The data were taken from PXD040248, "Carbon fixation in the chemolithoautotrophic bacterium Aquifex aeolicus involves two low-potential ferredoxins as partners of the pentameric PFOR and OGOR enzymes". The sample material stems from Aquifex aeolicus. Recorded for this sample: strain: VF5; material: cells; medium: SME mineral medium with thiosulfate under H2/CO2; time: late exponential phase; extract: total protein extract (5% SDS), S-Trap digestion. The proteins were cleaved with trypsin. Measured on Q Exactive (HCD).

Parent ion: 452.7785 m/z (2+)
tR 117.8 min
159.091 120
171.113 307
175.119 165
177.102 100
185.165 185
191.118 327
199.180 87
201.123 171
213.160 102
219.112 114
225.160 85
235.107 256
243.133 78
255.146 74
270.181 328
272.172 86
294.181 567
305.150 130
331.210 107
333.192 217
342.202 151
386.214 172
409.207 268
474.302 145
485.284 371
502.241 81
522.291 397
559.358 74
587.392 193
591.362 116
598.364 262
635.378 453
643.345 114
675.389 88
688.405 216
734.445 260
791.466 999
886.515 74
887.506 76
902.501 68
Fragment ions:
mz,ion
294.181,y2
409.207,y3
522.291,y4
635.378,y5
734.445,y6
791.466,y7
171.113,b2
270.181,b3
185.165,VL-CO internal
213.160,VL internal
342.202,LLD internal
Potential peptides:
- IGVLLDFK [confident, 99%]
Modifications: none
Chemical formula: C44H73N9O11
Precursor error: -0.6 ppm
Intensity explained: 49%
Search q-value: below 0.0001
Protein match: Elongation factor Ts (tsf, O66930)
Species: Aquifex aeolicus
Order not shown by the fragments: F7-K8